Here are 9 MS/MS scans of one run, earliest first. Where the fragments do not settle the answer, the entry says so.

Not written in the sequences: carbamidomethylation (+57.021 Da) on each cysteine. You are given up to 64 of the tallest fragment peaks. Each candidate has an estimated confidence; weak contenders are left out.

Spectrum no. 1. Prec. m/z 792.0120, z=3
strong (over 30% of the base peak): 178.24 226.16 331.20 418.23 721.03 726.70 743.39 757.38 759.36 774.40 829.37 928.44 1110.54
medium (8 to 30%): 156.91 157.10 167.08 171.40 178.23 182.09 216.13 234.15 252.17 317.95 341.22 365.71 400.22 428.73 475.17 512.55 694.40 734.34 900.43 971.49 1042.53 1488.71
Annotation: 829.37 b7, 928.44 b8, 1110.54 b10-H3PO4, 759.36 precursor-H3PO4+++, 331.20 y3, 418.23 y4, 428.73 y9-H3PO4++, 157.10 a2, 971.49 y10-H3PO4, 365.71 y7++, 400.22 y4-H2O, 234.15 y2, 167.08 b2-H2O
Peptide: SPERTEEVLS(ph)PDGS(ph)PSKSPSK
Assignment confidence: more likely than not, 80%
Other contenders: SPERTEEVLS(ph)PDGSPS(ph)KSPSK (less likely, 5%)
Protein's organism: Mus musculus | Precursor neutral mass: 2373.014 Da

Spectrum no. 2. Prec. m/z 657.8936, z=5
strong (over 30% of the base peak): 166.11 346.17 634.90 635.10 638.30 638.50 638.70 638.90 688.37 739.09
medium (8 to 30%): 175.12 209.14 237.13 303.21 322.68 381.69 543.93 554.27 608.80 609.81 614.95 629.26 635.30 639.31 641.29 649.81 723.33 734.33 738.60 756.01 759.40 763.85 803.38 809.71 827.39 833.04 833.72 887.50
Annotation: 638.50 precursor-H3PO4^5 isotope, 638.70 precursor-H3PO4^5 2nd isotope, 638.30 precursor-H3PO4^5, 638.90 precursor-H3PO4^5 3rd isotope, 346.17 b6++, 166.11 y2++, 175.12 y1, 237.13 b2, 209.14 a2, 381.69 b7++, 554.27 b5, 322.68 y5++
Peptide: HVMSVHAS(ph)GDASHTARDEVDAAESTPTDRR
Assignment confidence: less likely, 15%
Other contenders: HVMSVHASGDAS(ph)HTARDEVDAAESTPTDRR (less likely, 15%); HVMSVHASGDASHTARDEVDAAEST(ph)PTDRR (less likely, 10%); HVMSVHASGDASHT(ph)ARDEVDAAESTPTDRR (less likely, 5%)
Precursor neutral mass: 3284.432 Da

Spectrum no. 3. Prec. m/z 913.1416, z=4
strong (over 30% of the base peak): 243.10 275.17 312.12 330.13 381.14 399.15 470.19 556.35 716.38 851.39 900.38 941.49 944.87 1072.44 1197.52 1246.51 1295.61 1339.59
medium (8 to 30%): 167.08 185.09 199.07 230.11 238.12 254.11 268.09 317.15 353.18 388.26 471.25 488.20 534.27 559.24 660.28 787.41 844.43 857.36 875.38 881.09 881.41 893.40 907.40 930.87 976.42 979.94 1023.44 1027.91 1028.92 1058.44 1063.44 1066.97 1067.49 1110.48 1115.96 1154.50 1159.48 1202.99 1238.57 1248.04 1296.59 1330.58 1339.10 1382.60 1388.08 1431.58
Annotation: 556.35 y6, 941.49 y10, 275.17 y3, 1295.61 y16-H3PO4, 716.38 y7, 388.26 y4, 471.25 y10++, 844.43 y9, 230.11 int. SAA, 787.41 y8, 317.15 int. SSAA, 660.28 y15-NH3++, 881.41 y20++, 534.27 y12-H3PO4++
Peptide: AESSAATQS(ph)PSVSSSSSGAEPSALGGGGGS(ph)PGACPALGAK
Assignment confidence: about even, 55%
Other contenders: AESSAAT(ph)QSPSVSSSSSGAEPSALGGGGGS(ph)PGACPALGAK (less likely, 5%); AESS(ph)AATQSPSVSSSSSGAEPSALGGGGGS(ph)PGACPALGAK (less likely, 5%); AESSAATQSPS(ph)VSSSSSGAEPSALGGGGGS(ph)PGACPALGAK (less likely, 5%)
Precursor neutral mass: 3648.537 Da

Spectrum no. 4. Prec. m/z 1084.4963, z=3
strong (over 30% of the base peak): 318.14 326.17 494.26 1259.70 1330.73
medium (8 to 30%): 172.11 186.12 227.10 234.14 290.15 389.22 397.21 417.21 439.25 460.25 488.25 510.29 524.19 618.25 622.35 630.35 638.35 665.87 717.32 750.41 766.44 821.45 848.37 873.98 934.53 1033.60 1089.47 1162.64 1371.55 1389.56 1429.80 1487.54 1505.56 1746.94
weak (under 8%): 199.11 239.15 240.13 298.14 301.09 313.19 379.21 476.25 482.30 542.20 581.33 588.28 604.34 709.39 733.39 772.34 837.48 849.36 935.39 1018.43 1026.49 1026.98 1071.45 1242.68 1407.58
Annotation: 1259.70 y11, 494.26 y4, 1330.73 y12, 318.14 int. PGY, 326.17 int. PEV, 821.45 y7, 934.53 y8, 622.35 y5, 227.10 int. PE, 848.37 b8, 630.35 y11++, 417.21 int. PGYV, 510.29 int. PEVLA, 638.35 int. PEVLAQ, 717.32 b7, 488.25 int. PGYVA, 1033.60 y9, 1429.80 y13, 389.22 int. KPY, 234.14 y2, 1746.94 y16, 750.41 y6, 439.25 int. PEVL, 397.21 y3, 1487.54 b14-H2O, 618.25 b6, 873.98 y16++, 1089.47 b11-H3PO4, 186.12 int. GK, 665.87 y12++, 1162.64 y10, 733.39 y6-NH3, 313.19 int. LAQ, 199.11 y3++, 1018.43 b10-H3PO4, 298.14 int. APE, 935.39 b9, 1407.58 b14-H3PO4, 1242.68 y11-NH3, 604.34 y5-H2O, 476.25 y4-H2O
Peptide: MEGKGDVMST(ph)ACGTPGYVAPEVLAQKPYSK
Assignment confidence: about even, 45%
Other contenders: MEGKGDVMSTACGT(ph)PGYVAPEVLAQKPYSK (about even, 45%); MEGKGDVMS(ph)TACGTPGYVAPEVLAQKPYSK (less likely, 10%)
Protein's organism: Mus musculus | Precursor neutral mass: 3250.467 Da

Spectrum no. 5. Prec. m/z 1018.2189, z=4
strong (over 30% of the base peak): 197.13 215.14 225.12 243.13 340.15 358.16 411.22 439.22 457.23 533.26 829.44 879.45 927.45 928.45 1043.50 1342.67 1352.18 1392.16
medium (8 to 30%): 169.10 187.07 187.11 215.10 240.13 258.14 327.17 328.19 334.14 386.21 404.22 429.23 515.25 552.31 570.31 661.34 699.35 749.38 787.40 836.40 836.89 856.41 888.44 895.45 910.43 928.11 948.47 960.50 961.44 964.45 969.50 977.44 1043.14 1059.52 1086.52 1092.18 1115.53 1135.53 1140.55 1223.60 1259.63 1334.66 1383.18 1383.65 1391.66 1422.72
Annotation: 340.15 b3-H2O, 928.45 y17-H3PO4++, 215.14 a2, 358.16 b3, 457.23 b4, 243.13 b2, 829.44 y7, 1392.16 y27-H3PO4++ isotope, 439.22 b4-H2O, 225.12 b2-H2O, 533.26 y4, 1391.66 y27-H3PO4++, 215.10 int. DV, 328.19 int. IDV, 969.50 y9-H3PO4, 429.23 a4, 386.21 y3-H2O, 187.11 int. DV-CO, 187.07 int. GE, 661.34 y5, 240.13 int. APA, 977.44 y17++, 404.22 y3, 552.31 b5-H2O, 334.14 int. EFG, 258.14 y2-NH3, 327.17 int. SAPA, 699.35 b6, 570.31 b5, 836.89 y15-H3PO4++ isotope, 169.10 int. AP, 515.25 y4-H2O, 836.40 y15-H3PO4++
Peptide: EIDVLEFGESAPAASKENSAAPSPGRPQS(ph)AS(ph)PAKEEQK
Assignment confidence: more likely than not, 65%
Other contenders: EIDVLEFGESAPAASKENSAAPS(ph)PGRPQSAS(ph)PAKEEQK (less likely, 20%)
Protein's organism: Mus musculus | Precursor neutral mass: 4068.846 Da

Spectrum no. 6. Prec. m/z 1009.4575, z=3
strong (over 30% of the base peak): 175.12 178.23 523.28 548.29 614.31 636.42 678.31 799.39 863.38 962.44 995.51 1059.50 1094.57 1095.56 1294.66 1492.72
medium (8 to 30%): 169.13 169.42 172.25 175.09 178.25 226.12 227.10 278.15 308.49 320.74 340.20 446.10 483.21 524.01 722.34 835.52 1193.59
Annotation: 678.31 y6, 863.38 y8, 614.31 y6-CH4SO, 636.42 b6, 995.51 y10-CH4SO, 799.39 y8-CH4SO, 1059.50 y10, 1492.72 b14-H3PO4, 1294.66 b12, 175.12 y1, 962.44 y9, 835.52 b8
Peptide: GRIPIVAQNSEEES(ph)PLS(ph)PVGQPM(ox)GMAR
Assignment confidence: about even, 50%
Other contenders: GRIPIVAQNSEEES(ph)PLS(ph)PVGQPMGM(ox)AR (less likely, 35%)
Protein's organism: Mus musculus | Precursor neutral mass: 3025.351 Da

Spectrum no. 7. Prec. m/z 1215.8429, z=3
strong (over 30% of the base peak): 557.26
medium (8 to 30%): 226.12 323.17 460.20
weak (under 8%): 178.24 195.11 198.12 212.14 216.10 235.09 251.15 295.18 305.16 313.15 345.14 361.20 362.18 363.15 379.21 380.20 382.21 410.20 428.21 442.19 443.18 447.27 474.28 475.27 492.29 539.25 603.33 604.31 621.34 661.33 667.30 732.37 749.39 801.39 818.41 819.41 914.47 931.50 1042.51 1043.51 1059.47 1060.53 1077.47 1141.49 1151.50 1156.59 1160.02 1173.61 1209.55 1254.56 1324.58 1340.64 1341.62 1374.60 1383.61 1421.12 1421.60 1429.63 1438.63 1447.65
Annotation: 557.26 y5, 460.20 y4, 226.12 int. QP, 323.17 int. QPP, 362.18 b3-NH3, 379.21 b3, 604.31 b5-NH3, 410.20 int. PPQS, 475.27 b4-NH3, 539.25 y5-H2O, 732.37 b7-NH3, 345.14 y3-H2O, 313.15 int. PQS, 443.18 y4-NH3, 442.19 y4-H2O, 492.29 b4, 361.20 b3-H2O, 661.33 b6-NH3, 1141.49 b10-NH3, 195.11 int. PP, 198.12 int. QP-CO, 603.33 b5-H2O, 235.09 y2, 621.34 b5, 931.50 b9-H3PO4, 819.41 b8-H3PO4 isotope, 818.41 b8-H3PO4, 474.28 b4-H2O, 749.39 b7, 363.15 y3, 667.30 y6-H2O, 1254.56 b11-NH3, 1341.62 b12-NH3, 251.15 int. LH, 216.10 int. QS
Peptide: QLHIEGAS(ph)LELSDDDTESKTS(ph)DVNDTQPPQSE
Assignment confidence: less likely, 20%
Other contenders: QLHIEGAS(ph)LELS(ph)DDDTESKTSDVNDTQPPQSE (less likely, 20%); QLHIEGAS(ph)LELSDDDTES(ph)KTSDVNDTQPPQSE (less likely, 15%); QLHIEGAS(ph)LELSDDDTESKT(ph)SDVNDTQPPQSE (less likely, 10%)
Precursor neutral mass: 3644.507 Da

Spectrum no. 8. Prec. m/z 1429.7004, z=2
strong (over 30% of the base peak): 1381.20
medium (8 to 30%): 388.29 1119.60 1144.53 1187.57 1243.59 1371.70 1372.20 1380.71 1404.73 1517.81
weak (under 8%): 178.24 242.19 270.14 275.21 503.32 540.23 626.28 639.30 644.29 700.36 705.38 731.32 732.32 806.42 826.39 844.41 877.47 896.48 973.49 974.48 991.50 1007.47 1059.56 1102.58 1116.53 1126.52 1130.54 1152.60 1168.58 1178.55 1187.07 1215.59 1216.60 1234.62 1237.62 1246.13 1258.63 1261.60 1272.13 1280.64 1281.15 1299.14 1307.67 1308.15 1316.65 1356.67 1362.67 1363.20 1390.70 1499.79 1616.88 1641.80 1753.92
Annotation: 1380.71 precursor-H3PO4++, 1243.59 b12-H3PO4, 1119.60 y10, 1144.53 b11-H3PO4, 1404.73 y13, 1517.81 y14, 388.29 y3, 1187.57 b23-H3PO4++ isotope, 503.32 y4, 1281.15 y24-H3PO4++ isotope, 1356.67 b25++, 275.21 y2, 991.50 y9, 1234.62 y11, 877.47 y8, 1641.80 b16-H3PO4, 844.41 b9-H3PO4, 1007.47 b10-H3PO4, 1187.07 b23-H3PO4++, 1616.88 y15, 705.38 y6, 1753.92 y16, 806.42 y7, 1246.13 y23++, 1280.64 y24-H3PO4++, 1178.55 b22++, 644.29 b7-H3PO4, 1216.60 y11-H2O, 1307.67 b25-H3PO4++, 242.19 int. IK, 973.49 y9-H2O, 974.48 y9-NH3, 1499.79 y14-H2O, 1102.58 y10-NH3, 270.14 b3-H3PO4, 731.32 b8-H3PO4, 1237.62 y23-NH3++
Peptide: SLS(ph)TSGESLYHVLGLDKNATSDDIKK
Assignment confidence: more likely than not, 80%
Other contenders: SLSTSGES(ph)LYHVLGLDKNATSDDIKK (less likely, 5%)
Protein's organism: Mus musculus | Precursor neutral mass: 2857.386 Da

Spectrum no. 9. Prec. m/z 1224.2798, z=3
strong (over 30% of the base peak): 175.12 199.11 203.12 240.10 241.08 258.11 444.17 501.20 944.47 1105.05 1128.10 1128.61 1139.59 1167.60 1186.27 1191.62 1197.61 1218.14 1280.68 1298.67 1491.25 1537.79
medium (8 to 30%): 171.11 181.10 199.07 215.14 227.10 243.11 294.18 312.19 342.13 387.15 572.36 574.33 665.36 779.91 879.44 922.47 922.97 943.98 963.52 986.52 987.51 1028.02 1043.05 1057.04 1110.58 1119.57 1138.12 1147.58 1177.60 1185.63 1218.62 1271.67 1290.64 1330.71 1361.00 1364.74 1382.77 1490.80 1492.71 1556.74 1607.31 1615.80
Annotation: 1191.62 precursor-H3PO4+++, 1105.05 y20++, 1139.59 b10-H3PO4, 175.12 y1, 1537.79 y13, 1167.60 y10, 1491.25 y26-H2O++, 1280.68 y11, 203.12 a2, 944.47 y16++ isotope, 1364.74 b12-H3PO4, 1218.62 precursor-NH3+++, 1028.02 y18++, 943.98 y16++, 574.33 y5, 963.52 y8, 1110.58 y9, 1147.58 y30+++
Peptide: VMLTNIQNRS(ph)PKPGPAPHDQELGFFLETGLQR
Assignment confidence: more likely than not, 75%
Other contenders: VMLT(ph)NIQNRSPKPGPAPHDQELGFFLETGLQR (less likely, 15%)
Protein's organism: Mus musculus | Precursor neutral mass: 3669.818 Da

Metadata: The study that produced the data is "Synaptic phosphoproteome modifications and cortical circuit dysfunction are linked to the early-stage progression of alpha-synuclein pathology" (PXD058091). Material from Mus musculus was analysed. Cortex homogenized in ammonium bicarbonate with inhibitors, acetone precipitated, reduced/alkylated (iodoethanol), barocycler trypsin digestion, C18 desalting, PolyMAC phosphopeptide enrichment; nanoLC C18 160-min gradient, Orbitrap Fusion Lumos DDA HCD. The sample: strain: C57; material: sensorimotor cortex homogenate; treatment: alpha-synuclein preformed fibrils; time: 3 months post-injection; extract: phosphopeptide enrichment (PolyMAC). Proteolysis: trypsin. These are HCD spectra acquired on Orbitrap Fusion Lumos.